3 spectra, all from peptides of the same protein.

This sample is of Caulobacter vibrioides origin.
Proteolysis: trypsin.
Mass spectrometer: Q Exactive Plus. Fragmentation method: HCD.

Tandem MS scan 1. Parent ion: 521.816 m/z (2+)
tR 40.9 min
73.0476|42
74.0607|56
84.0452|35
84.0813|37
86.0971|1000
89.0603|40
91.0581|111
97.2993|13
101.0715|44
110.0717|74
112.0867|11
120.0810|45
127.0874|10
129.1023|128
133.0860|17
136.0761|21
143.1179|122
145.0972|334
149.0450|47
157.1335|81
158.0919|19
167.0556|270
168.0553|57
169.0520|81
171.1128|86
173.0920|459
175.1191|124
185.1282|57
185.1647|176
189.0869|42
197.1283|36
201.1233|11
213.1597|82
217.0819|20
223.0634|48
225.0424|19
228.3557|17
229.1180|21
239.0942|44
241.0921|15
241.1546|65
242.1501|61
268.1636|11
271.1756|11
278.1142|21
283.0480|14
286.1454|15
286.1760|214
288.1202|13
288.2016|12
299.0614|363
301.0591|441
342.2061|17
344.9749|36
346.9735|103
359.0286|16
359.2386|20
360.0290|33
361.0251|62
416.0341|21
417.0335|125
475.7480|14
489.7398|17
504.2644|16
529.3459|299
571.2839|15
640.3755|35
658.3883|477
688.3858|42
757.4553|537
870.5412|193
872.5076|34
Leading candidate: TAIVEGLALR (99%)
Peak annotations:
74.06 → a1
84.05 → Imm-E-H2O
86.10 → Imm-L/I
112.09 → Imm-R-NH3
143.12 → int(GL-CO)
145.10 → a2
157.13 → int(AI-CO)
158.09 → y1-NH3
171.11 → int(GL)
173.09 → b2
175.12 → y1
185.13 → int(AI)
185.16 → int(IV-CO)
201.12 → int(VE-CO)
213.16 → int(IV)
229.12 → int(VE)
242.15 → int(GLA)
268.16 → b3-H2O
271.18 → y2-NH3
286.18 → b3
288.20 → y2
359.24 → y3
529.35 → y5
640.38 → y6-H2O
658.39 → y6
757.46 → y7
870.54 → y8

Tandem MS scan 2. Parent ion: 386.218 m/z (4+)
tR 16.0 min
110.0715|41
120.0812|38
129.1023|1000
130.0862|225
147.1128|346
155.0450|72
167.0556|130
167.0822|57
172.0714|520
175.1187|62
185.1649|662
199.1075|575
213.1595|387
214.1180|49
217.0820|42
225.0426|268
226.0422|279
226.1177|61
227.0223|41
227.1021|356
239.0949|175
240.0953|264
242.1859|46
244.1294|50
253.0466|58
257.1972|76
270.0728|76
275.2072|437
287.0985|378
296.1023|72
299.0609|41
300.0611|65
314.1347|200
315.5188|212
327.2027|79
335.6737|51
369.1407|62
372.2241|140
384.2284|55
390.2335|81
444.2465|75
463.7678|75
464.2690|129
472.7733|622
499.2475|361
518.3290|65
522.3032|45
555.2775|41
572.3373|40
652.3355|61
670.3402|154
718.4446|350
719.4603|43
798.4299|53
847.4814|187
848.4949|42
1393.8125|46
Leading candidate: IVNGDVPESLKDKK (99%)
Peak annotations:
129.10 → y1-H2O
130.09 → y1-NH3
147.11 → y1
172.07 → int(NG)
185.16 → a2
199.11 → int(PE-CO)
213.16 → b2
214.12 → int(VN)
217.08 → int(ES)
227.10 → int(PE)
242.19 → int(LK)
244.13 → int(KD)
257.20 → y2-H2O
275.21 → y2
287.10 → int(NGD)
314.13 → int(PES)
315.52 → y8+++
327.20 → b3
372.22 → y3-H2O
384.23 → b4
390.23 → y3
444.25 → int(SLKD)
463.77 → y8-H2O++
472.77 → y8++
499.25 → b5
518.33 → y4
522.30 → y9++
670.34 → int(PESLKD)
718.44 → y6
847.48 → y7

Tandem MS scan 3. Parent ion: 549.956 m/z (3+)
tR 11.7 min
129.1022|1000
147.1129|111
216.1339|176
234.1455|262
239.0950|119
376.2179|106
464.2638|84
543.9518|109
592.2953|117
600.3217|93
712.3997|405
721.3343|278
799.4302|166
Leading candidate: IEREALSKETDAASK (99%)
Peak annotations:
129.10 → y1-H2O
147.11 → y1
216.13 → y2-H2O
234.15 → y2
376.22 → y4
464.26 → b8++
543.95 → precursor-H2O+++
592.30 → y6
712.40 → b6
721.33 → y7
799.43 → b7

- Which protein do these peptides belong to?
  Chaperone protein ClpB (clpB, Q9A9T4).

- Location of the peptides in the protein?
  TAIVEGLALR (213-222), IVNGDVPESLKDKK (223-236), IEREALSKETDAASK (424-438).

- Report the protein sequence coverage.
  5% (39 of 859 residues).